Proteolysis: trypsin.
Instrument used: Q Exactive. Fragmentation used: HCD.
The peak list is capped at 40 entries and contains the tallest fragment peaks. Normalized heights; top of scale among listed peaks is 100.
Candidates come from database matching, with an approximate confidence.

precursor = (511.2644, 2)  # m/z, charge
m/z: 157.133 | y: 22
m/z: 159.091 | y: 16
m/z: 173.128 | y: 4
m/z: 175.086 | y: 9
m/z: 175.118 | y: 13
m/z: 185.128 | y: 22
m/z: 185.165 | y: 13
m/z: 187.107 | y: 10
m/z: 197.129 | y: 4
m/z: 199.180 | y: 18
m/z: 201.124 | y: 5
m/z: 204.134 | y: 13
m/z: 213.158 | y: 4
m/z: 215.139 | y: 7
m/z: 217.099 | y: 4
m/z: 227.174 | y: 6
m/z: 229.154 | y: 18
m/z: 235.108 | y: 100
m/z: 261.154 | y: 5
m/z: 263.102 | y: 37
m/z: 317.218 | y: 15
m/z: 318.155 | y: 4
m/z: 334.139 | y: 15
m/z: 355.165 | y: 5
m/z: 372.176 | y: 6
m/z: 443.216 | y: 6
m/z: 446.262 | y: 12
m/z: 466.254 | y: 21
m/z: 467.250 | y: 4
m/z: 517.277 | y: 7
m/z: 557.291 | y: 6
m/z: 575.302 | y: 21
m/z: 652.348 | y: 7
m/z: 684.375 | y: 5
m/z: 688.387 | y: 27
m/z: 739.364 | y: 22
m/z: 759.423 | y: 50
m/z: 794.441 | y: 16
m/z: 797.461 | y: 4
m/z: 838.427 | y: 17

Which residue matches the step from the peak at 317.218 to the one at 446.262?
They sit 129.044 apart, and that matches glutamate (E) (residue mass 129.043).

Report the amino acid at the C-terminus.
Lysine (K)

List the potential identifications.
DFALEELGK (prob. 99%)

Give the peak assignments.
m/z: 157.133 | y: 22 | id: int(AL-CO)
m/z: 159.091 | y: 16 | id: none
m/z: 173.128 | y: 4 | id: none
m/z: 175.086 | y: 9 | id: none
m/z: 175.118 | y: 13 | id: none
m/z: 185.128 | y: 22 | id: int(AL)
m/z: 185.165 | y: 13 | id: none
m/z: 187.107 | y: 10 | id: y2-NH3
m/z: 197.129 | y: 4 | id: none
m/z: 199.180 | y: 18 | id: none
m/z: 201.124 | y: 5 | id: none
m/z: 204.134 | y: 13 | id: y2
m/z: 213.158 | y: 4 | id: none
m/z: 215.139 | y: 7 | id: none
m/z: 217.099 | y: 4 | id: none
m/z: 227.174 | y: 6 | id: none
m/z: 229.154 | y: 18 | id: none
m/z: 235.108 | y: 100 | id: a2
m/z: 261.154 | y: 5 | id: none
m/z: 263.102 | y: 37 | id: b2
m/z: 317.218 | y: 15 | id: y3
m/z: 318.155 | y: 4 | id: none
m/z: 334.139 | y: 15 | id: b3
m/z: 355.165 | y: 5 | id: none
m/z: 372.176 | y: 6 | id: int(LEE)
m/z: 443.216 | y: 6 | id: int(ALEE)
m/z: 446.262 | y: 12 | id: y4
m/z: 466.254 | y: 21 | id: none
m/z: 467.250 | y: 4 | id: none
m/z: 517.277 | y: 7 | id: none
m/z: 557.291 | y: 6 | id: y5-H2O
m/z: 575.302 | y: 21 | id: y5
m/z: 652.348 | y: 7 | id: none
m/z: 684.375 | y: 5 | id: none
m/z: 688.387 | y: 27 | id: y6
m/z: 739.364 | y: 22 | id: none
m/z: 759.423 | y: 50 | id: y7
m/z: 794.441 | y: 16 | id: none
m/z: 797.461 | y: 4 | id: none
m/z: 838.427 | y: 17 | id: none

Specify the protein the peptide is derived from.
ATP-dependent dethiobiotin synthetase BioD (bioD, O66832), residues 84 to 92.

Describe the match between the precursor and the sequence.
The expected m/z is 511.2637, making the error +1.4 ppm.

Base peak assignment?
The signal at m/z 235.108 corresponds to a2, namely the first 2 residues (DF), charge 1+, minus CO.

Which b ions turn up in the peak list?
b2 and b3.